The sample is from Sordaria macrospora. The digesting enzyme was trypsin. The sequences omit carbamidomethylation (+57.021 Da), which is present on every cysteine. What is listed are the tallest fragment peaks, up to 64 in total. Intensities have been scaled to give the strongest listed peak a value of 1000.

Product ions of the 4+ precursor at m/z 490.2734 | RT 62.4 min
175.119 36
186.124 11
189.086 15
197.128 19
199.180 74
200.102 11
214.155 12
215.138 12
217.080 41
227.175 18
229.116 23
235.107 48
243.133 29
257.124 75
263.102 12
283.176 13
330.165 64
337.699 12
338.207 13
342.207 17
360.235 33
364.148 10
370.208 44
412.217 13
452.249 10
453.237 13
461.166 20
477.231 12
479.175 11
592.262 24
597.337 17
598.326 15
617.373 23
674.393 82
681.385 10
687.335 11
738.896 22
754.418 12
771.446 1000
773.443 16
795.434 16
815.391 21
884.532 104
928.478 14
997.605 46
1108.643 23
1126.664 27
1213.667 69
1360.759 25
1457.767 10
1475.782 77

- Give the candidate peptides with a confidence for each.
  GAQLIDFSELIPGKEGKR (prob. 0.99)

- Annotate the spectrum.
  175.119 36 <y1>
186.124 11 <internal GK>
189.086 15 <internal SE-CO>
197.128 19 <none>
199.180 74 <internal LI-CO>
200.102 11 <internal AQ>
214.155 12 <none>
215.138 12 <internal EL-CO>
217.080 41 <internal SE>
227.175 18 <internal LI>
229.116 23 <internal ID>
235.107 48 <internal FS>
243.133 29 <internal EL>
257.124 75 <b3>
263.102 12 <internal DF>
283.176 13 <internal PGK>
330.165 64 <internal SEL>
337.699 12 <y6(2+)>
338.207 13 <none>
342.207 17 <none>
360.235 33 <y3>
364.148 10 <internal FSE>
370.208 44 <b4>
412.217 13 <internal PGKE>
452.249 10 <none>
453.237 13 <none>
461.166 20 <none>
477.231 12 <internal FSEL>
479.175 11 <internal DFSE>
592.262 24 <none>
597.337 17 <internal PGKEGK>
598.326 15 <none>
617.373 23 <y5>
674.393 82 <y6>
681.385 10 <none>
687.335 11 <none>
738.896 22 <none>
754.418 12 <y7-NH3>
771.446 1000 <y7>
773.443 16 <none>
795.434 16 <none>
815.391 21 <b8-NH3>
884.532 104 <y8>
928.478 14 <none>
997.605 46 <y9>
1108.643 23 <y10-H2O>
1126.664 27 <y10>
1213.667 69 <none>
1360.759 25 <y12>
1457.767 10 <y13-H2O>
1475.782 77 <y13>

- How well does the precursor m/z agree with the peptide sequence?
  From the calculated m/z, 490.2731, an error of +0.6 ppm follows.